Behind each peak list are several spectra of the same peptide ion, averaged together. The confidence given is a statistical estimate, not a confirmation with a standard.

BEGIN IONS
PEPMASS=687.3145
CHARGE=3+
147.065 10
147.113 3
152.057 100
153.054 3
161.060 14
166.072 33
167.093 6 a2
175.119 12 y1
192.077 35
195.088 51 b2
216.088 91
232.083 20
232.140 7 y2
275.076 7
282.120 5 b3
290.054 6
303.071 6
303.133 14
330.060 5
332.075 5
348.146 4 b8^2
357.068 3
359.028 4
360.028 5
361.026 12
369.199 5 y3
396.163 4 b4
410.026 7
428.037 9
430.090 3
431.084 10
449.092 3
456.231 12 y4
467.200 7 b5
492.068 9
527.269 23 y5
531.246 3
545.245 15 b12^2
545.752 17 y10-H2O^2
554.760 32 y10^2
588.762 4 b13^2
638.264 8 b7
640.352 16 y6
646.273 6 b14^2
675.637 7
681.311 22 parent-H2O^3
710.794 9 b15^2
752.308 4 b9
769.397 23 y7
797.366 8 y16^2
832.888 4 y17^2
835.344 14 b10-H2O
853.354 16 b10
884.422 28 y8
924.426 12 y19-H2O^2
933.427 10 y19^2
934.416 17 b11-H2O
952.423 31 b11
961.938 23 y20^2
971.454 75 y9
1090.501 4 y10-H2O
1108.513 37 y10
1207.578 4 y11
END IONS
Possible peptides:
1. HGSNAGNGGTVHSDEIASHGR	99%
Modified residues: none | Calculated monoisotopic mass: 2058.9216 Da | Backbone bonds with an ion: 19 of 20 | Species: Escherichia coli

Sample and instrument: Taxonomy: Escherichia coli. Fragmentation type: HCD.